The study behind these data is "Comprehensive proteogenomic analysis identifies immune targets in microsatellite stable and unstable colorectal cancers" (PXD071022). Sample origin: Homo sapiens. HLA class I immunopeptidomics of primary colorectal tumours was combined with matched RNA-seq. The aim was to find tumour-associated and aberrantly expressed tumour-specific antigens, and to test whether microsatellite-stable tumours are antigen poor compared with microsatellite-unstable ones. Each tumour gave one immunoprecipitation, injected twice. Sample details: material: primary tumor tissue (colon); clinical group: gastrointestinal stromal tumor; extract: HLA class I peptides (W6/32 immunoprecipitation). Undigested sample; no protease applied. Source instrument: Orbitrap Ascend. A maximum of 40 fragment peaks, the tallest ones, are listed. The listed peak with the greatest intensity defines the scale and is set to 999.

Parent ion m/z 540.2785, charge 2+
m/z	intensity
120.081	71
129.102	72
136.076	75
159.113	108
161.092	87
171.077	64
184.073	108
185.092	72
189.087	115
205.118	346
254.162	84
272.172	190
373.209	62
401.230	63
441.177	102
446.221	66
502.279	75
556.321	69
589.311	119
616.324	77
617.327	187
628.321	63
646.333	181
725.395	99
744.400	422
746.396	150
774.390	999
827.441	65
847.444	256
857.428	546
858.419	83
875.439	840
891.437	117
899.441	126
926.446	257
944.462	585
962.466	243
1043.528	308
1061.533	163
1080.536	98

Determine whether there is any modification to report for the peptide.
The answer is no.

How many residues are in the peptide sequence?
The peptide is 10 residues long.

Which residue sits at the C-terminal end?
Residue: valine (V).

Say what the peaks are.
{"120.081": "imm F", "161.092": "TS-CO internal", "171.077": "TS-H2O internal", "189.087": "TS internal", "205.118": "y2", "254.162": "b2", "401.230": "b3", "502.279": "b4", "589.311": "b5", "628.321": "b6-H2O", "646.333": "b6", "746.396": "a7", "774.390": "b7", "847.444": "a8", "857.428": "b8-H2O", "858.419": "b8-NH3", "875.439": "b8", "944.462": "b9-H2O", "962.466": "b9"}

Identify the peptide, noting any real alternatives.
RPFTSGQTSV, 99%

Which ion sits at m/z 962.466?
At m/z 962.466: b9, corresponding to the first 9 residues (RPFTSGQTS), charge 1+.

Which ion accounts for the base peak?
That peak, m/z 774.390, is b7: the first 7 residues (RPFTSGQ), charge 1+.

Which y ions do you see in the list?
y2.

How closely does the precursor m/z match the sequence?
We calculate m/z 540.2776, so the error is +1.6 ppm.